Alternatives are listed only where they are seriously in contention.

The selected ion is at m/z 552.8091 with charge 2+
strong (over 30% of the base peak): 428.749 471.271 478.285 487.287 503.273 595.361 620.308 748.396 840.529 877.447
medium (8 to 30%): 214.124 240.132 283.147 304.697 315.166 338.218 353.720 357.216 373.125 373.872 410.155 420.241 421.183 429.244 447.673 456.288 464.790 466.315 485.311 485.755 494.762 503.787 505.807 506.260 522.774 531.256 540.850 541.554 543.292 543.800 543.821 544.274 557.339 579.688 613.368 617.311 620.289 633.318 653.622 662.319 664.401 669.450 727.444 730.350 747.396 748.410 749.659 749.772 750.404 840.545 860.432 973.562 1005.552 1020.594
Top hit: VKEKGGKLDM, confident
Mods: none
Molecular formula: C47H85N13O15S
Intensity explained: 41%
Backbone bonds with an ion: 8 of 9
Order not fixed by the main ion series: none
Marked peaks: 506.26 is y4+, 620.31 is y6+, 748.40 is y7+, 877.45 is y8+, 1005.55 is y9+, 503.27 is y9++, 357.22 is b3+, 485.31 is b4+, 727.44 is b7+, 840.53 is b8+, 478.29 is b9++, 860.43 is y8-NH3+, 494.76 is y9-NH3++, 543.80 is prec-H2O++, 315.17 is internal EKG

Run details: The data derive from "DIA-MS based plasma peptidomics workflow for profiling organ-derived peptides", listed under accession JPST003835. The sample analysed here came from Mus musculus. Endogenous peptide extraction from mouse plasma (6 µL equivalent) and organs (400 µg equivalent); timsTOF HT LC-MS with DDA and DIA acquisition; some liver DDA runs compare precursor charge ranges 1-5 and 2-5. Keep in mind that nobody digested this sample with a protease before measuring it. The mass spectrometer was timsTOF HT.